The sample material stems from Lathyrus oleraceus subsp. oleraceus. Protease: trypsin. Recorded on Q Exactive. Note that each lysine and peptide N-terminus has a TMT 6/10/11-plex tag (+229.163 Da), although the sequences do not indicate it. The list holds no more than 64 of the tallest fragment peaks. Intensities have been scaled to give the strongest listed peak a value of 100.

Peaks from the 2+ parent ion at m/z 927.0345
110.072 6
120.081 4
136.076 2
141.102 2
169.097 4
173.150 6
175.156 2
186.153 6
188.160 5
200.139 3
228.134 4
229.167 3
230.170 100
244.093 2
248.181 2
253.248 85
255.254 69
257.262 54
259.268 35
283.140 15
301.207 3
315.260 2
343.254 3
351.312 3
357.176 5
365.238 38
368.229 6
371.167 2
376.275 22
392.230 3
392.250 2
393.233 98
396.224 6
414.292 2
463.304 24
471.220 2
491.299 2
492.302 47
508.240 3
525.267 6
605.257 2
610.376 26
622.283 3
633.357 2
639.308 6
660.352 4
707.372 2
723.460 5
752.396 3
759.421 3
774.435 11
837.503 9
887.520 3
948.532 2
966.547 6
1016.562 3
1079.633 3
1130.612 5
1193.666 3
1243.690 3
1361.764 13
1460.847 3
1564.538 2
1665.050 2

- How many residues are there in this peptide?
  It has 12 residues.

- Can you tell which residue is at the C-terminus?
  It is lysine (K).

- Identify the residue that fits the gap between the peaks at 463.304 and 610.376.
  Gap 147.072: phenylalanine (F), residue mass 147.068.

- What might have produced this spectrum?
    YVPANLENIFSK	99%

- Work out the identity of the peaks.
  120.081 imm F, 136.076 imm Y, 141.102 internal PA-CO, 169.097 internal PA, 200.139 internal NL-CO, 228.134 internal NL, 230.170 whole tag, 244.093 internal EN, 283.140 internal PAN, 357.176 internal NLE, 365.238 a1, 376.275 y1, 393.233 b1, 396.224 internal PANL, 463.304 y2, 471.220 internal NLEN, 492.302 b2, 525.267 internal PANLE, 610.376 y3, 639.308 internal PANLEN, 723.460 y4, 774.435 b5, 837.503 y5, 887.520 b6, 948.532 y6-H2O, 966.547 y6, 1016.562 b7, 1079.633 y7, 1130.612 b8, 1193.666 y8, 1243.690 b9, 1361.764 y10

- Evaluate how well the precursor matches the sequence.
  Computed m/z 927.0323, giving +2.4 ppm error.

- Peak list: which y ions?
  y1, y2, y3, y4, y5, y6, y7, y8 and y10.

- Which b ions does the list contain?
  b1, b2, b5, b6, b7, b8 and b9.

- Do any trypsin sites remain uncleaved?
  No.